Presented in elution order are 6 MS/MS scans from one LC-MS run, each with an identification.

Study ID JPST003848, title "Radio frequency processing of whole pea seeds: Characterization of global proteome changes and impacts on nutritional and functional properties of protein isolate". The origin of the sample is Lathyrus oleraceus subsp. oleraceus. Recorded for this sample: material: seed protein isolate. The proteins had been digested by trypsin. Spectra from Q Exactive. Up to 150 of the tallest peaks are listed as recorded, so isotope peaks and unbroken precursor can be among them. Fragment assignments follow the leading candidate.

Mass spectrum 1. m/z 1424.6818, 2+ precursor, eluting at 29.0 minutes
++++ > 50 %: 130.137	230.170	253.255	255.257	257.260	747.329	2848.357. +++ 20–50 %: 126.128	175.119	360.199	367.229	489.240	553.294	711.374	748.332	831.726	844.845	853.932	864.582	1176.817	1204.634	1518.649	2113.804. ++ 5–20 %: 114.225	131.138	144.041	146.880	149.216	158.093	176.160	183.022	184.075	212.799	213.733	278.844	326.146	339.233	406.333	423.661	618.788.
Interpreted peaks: reporter ion 126.128 | reporter ion 130.137 | reporter ion 131.138 | y1-NH3 158.093 | y1 175.119 | intact tag 230.170 | a1 339.233 | y3 360.199 | b1 367.229 | y4 489.240 | b3 553.294 | y6 747.329 | y6+i 748.332 | p 2848.357
Match: [TMT6plex]-HGEWRPSYEK[TMT6plex]EEDEEEGQR
Match probability: 90%
Could also be: n/a

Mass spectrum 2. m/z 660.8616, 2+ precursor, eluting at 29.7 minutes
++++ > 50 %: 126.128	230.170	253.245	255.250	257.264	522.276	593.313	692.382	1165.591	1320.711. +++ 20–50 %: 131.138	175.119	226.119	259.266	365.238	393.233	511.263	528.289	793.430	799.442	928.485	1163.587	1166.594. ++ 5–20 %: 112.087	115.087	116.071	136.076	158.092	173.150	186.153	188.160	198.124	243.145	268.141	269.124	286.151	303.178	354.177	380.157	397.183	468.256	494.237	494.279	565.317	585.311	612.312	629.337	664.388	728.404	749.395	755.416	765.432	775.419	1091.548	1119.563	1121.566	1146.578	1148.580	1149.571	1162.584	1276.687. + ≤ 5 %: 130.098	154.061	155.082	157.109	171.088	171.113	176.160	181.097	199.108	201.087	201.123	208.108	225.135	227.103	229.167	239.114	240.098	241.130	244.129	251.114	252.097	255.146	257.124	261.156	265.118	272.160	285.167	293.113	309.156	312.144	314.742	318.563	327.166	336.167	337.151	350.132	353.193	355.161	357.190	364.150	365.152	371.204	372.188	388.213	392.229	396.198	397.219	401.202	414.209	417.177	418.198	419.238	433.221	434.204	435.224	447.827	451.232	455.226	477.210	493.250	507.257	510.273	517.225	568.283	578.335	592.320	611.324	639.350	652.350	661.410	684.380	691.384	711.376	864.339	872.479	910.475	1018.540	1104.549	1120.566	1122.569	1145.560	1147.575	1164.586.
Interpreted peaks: imm R-NH3 112.087 | reporter ion 126.128 | reporter ion 131.138 | imm Y 136.076 | y1-H2O 157.109 | y1-NH3 158.092 | y1 175.119 | intact tag 230.170 | internal AVT 272.160 | y2-H2O 285.167 | y2-NH3 286.151 | y2 303.178 | internal TPQ-H2O 309.156 | internal TPQ 327.166 | internal PQQ 354.177 | a1 365.238 | b1 393.233 | internal EAVT 401.202 | y3-NH3 414.209 | internal TPQQ 455.226 | a2 494.279 | y4-NH3 511.263 | b2 522.276 | y4 528.289 | a3 565.317 | b3 593.313 | y5-H2O 611.324 | y5-NH3 612.312 | y5 629.337 | p-NH3²⁺ 652.350 | a4 664.388 | b4 692.382 | y6-NH3 711.376 | y6 728.404 | a5 765.432 | b5-H2O 775.419 | b5 793.430 | y7 799.442 | b6-H2O 872.479 | y8-H2O 910.475 | y8 928.485 | b7 1018.540 | p 1320.711
Match: [TMT6plex]-YEAVTPQQR
Match probability: 99%
Could also be: n/a
Protein: Oleosin (KIW84_035287, A0A9D4Y0S6)
Species: Pisum sativum

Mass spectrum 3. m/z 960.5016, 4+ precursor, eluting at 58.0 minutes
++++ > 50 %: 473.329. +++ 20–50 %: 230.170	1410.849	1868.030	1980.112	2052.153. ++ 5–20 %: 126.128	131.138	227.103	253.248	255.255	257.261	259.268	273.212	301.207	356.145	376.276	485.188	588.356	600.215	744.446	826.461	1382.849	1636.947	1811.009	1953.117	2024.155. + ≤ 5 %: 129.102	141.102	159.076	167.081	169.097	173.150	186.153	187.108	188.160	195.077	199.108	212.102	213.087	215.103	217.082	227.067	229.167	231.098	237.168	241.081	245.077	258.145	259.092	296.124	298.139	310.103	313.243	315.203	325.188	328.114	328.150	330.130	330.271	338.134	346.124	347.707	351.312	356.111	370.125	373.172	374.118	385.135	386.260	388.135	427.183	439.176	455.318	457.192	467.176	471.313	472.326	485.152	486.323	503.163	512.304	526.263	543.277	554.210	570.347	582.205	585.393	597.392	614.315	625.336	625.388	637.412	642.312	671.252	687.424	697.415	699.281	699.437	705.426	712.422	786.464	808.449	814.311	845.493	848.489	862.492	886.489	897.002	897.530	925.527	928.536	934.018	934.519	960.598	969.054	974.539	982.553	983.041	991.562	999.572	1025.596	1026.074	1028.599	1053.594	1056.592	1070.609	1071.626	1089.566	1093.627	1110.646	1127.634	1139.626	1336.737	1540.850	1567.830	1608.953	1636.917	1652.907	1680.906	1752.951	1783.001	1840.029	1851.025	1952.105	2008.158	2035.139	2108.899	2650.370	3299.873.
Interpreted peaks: reporter ion 126.128 | reporter ion 131.138 | internal AP-CO 141.102 | internal TG 159.076 | internal AP 169.097 | internal DV-CO 187.108 | internal PE-CO 199.108 | internal PN 212.102 | internal DP 213.087 | internal DV 215.103 | internal ES 217.082 | internal ED-H2O 227.067 | internal PE 227.103 | intact tag 230.170 | internal ET 231.098 | y2²⁺ 237.168 | internal EE-H2O 241.081 | internal ED 245.077 | internal SGI 258.145 | internal EE 259.092 | a1 273.212 | internal APE 298.139 | b1 301.207 | internal PNL 325.188 | internal DET-H2O 328.114 | internal DVD 330.130 | internal PEE-H2O 338.134 | internal DET 346.124 | internal EED-H2O 356.111 | internal PEE 356.145 | internal EEE-H2O 370.125 | internal TGVD 373.172 | internal EED 374.118 | y1 376.276 | internal EEE 388.135 | internal APEE 427.183 | y2-H2O 455.318 | y2 473.329 | internal PEEE 485.188 | internal GAK[TMT6plex] 486.323 | internal EEED 503.163 | b3 512.304 | internal PNLSN 526.263 | y3-H2O 570.347 | internal VGAK[TMT6plex] 585.393 | y3 588.356 | a4 597.392 | internal PEEED 600.215 | b4 625.388 | y4 687.424 | b10-NH3²⁺ 697.415 | internal PEEEDV 699.281 | b5 712.422 | y5 744.446 | b6-H2O 808.449 | b6 826.461 | y6 845.493 | b13²⁺ 862.492 | b14-H2O²⁺ 897.002 | b7 925.527 | b15²⁺ 934.519 | y7 974.539 | b8 982.553 | a9 1025.596 | b9 1053.594 | y8 1089.566 | b19²⁺ 1139.626 | a10 1382.849 | b10 1410.849 | a12 1608.953 | b12 1636.947 | b14 1811.009 | a15 1840.029 | b15 1868.030 | a17 2024.155 | b17-NH3 2035.139 | b17 2052.153
Match: [TMT6plex]-APNLSNVGAK[TMT6plex]PESSGIAPEEEDVDETGVDPK[TMT6plex]
Match probability: 99%
Could also be: n/a
Protein: NAC-A/B domain-containing protein (KIW84_032764, A0A9D4XU61)
Location: 135-165
Species: Pisum sativum

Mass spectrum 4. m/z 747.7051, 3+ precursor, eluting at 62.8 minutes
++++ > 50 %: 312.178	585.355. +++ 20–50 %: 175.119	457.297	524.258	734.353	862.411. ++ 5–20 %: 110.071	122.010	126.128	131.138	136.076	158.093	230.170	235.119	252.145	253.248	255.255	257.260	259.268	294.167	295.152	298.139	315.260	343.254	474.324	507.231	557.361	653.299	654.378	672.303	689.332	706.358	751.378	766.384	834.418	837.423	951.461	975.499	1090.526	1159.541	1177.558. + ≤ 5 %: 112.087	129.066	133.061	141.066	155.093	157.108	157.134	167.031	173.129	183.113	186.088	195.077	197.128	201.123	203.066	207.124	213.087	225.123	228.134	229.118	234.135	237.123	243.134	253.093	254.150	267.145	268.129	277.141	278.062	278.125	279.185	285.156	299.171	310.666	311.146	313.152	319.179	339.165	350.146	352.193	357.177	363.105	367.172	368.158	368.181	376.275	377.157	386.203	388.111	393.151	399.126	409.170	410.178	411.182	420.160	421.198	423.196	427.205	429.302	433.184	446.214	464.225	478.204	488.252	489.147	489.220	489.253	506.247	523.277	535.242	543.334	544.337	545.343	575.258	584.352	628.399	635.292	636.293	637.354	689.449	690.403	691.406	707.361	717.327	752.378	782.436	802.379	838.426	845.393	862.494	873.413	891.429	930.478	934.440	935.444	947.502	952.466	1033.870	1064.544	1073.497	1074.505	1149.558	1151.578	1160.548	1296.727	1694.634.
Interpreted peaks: imm H 110.071 | imm R-NH3 112.087 | reporter ion 126.128 | reporter ion 131.138 | y1-H2O 157.108 | y1-NH3 158.093 | internal SI-CO 173.129 | y1 175.119 | internal SI-H2O 183.113 | internal NA 186.088 | internal SI 201.123 | internal DS 203.066 | internal PD 213.087 | internal LE-H2O 225.123 | internal IN 228.134 | internal LD 229.118 | intact tag 230.170 | internal LE 243.134 | internal DH 253.093 | internal QC[+45.9877] 278.062 | y2-H2O 294.167 | y2-NH3 295.152 | internal INA 299.171 | y2 312.178 | a1 315.260 | b1 343.254 | internal PDH 350.146 | internal QLD 357.177 | internal SINA 386.203 | y3-NH3 410.178 | y3-NH3+i 411.182 | y3 427.205 | a2 429.302 | b2 457.297 | y4-H2O 506.247 | y4-NH3 507.231 | y4 524.258 | a3 557.361 | b3 585.355 | y5-H2O 635.292 | y5-H2O+i 636.293 | y5 653.299 | a4 706.358 | a4+i 707.361 | b4-NH3 717.327 | b4 734.353 | y6 766.384 | a5 834.418 | y7 837.423 | y7+i 838.426 | b5-NH3 845.393 | b5 862.411 | y8-NH3 934.440 | y8-NH3+i 935.444 | a6 947.502 | y8 951.461 | y8+i 952.466 | b6 975.499 | y9 1064.544 | b7-NH3 1073.497 | b7-NH3+i 1074.505 | b7 1090.526 | a8 1149.558 | y10 1151.578 | b8-H2O 1159.541 | b8-H2O+i 1160.548 | b8 1177.558
Match: [+229.1629]-LNQC[+45.9877]QLDSINALEPDHR
Match probability: 90%
Could also be: n/a

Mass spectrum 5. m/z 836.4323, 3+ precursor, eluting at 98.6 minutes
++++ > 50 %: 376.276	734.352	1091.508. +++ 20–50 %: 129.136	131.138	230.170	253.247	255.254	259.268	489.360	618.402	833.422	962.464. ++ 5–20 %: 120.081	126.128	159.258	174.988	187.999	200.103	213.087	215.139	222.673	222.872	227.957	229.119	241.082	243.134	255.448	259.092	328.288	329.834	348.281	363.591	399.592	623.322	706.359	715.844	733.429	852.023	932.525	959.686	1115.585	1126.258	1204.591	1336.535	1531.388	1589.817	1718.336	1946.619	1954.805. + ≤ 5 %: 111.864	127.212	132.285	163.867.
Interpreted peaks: reporter ion 126.128 | reporter ion 129.136 | reporter ion 131.138 | internal AQ 200.103 | internal EL-CO 215.139 | internal VE 229.119 | intact tag 230.170 | internal EE-H2O 241.082 | internal EL 243.134 | internal EE 259.092 | y1 376.276 | y2 489.360 | y3 618.402 | a5 706.359 | y4 733.429 | b5 734.352 | b6 833.422 | y6 932.525 | b7 962.464 | b8 1091.508 | b9 1204.591
Match: [+229.1629]-LGC[+45.9877]GQVEELIEEAQDELK[+229.1629]
Match probability: 90%
Could also be: n/a

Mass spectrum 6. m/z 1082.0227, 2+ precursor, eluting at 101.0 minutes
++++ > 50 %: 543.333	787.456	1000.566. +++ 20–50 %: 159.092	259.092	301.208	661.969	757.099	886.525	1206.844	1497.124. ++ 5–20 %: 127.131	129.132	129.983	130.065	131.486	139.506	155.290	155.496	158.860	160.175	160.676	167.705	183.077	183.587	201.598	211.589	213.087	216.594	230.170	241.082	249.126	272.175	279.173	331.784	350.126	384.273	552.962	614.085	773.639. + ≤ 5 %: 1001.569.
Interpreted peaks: reporter ion 127.131 | reporter ion 129.132 | imm W 159.092 | intact tag 230.170 | y2-H2O 259.092 | b1 301.208 | b3 543.333 | b5 787.456 | b6 886.525 | b7 1000.566 | b7+i 1001.569
Match: [TMT6plex]-AIEPFVNWLEEAEEEE
Match probability: 90%
Could also be: n/a
Protein: W2 domain-containing protein (KIW84_033421, A0A9D4XVS8)
Location: 396-411
Species: Pisum sativum